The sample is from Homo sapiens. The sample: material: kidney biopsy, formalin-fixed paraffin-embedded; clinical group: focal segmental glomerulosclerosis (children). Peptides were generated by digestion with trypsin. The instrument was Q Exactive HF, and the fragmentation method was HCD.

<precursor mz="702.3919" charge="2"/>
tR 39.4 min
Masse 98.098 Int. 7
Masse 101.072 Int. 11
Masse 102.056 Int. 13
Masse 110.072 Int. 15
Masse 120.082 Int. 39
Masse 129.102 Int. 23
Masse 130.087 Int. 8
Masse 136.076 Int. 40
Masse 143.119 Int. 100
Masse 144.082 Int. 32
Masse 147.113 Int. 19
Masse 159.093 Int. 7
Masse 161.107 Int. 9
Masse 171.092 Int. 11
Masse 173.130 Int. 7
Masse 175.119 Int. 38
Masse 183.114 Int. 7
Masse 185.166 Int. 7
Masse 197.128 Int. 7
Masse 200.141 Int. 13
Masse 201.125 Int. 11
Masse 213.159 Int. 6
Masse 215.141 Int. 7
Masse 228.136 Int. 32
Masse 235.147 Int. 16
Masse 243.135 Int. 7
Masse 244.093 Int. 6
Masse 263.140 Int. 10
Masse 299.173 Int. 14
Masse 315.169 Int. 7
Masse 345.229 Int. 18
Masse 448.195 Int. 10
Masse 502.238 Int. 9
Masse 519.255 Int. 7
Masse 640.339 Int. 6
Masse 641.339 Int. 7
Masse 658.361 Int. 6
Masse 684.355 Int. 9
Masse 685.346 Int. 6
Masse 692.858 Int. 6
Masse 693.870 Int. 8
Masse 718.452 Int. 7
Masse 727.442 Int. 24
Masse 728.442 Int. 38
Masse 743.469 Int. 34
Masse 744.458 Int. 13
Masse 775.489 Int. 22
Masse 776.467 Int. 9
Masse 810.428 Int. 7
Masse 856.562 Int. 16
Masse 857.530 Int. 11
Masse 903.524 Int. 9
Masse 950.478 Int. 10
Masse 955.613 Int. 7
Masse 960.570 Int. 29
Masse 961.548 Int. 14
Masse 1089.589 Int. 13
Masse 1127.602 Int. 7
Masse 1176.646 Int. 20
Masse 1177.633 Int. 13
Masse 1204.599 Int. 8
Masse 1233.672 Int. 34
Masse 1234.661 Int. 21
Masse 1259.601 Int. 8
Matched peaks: 175.12 = y1+ +R; 345.23 = y3+ +AV; 718.45 = y6+ +FLI; 775.49 = y7+ +G; 960.57 = y9+ +GQ; 1176.65 = y11+ +SE; 1233.67 = y12+ +G; 228.14 = b2+ +(cam)-IG; 315.17 = b3+ +S; 143.12 = a1+; 200.14 = a2+; 693.87 = prec-NH3++; 101.07 = imm. Q; 102.06 = imm. E; 120.08 = imm. F
Top hit: (cam)-IGSEGQGFLIAVR (0.85)
PTMs: carbamidomethylation on the N-terminus
Molecular formula: C62H102N18O19
Bonds covered: 8 of 12
Source protein: Isobutyryl-CoA dehydrogenase, mitochondrial (ACAD8, Q9UKU7)
Position in protein: 259-271
Taxon: Homo sapiens
Measured neutral mass: 1402.769 Da
Stretches of unproven order: G5-Q6, F8-I10, A11-V12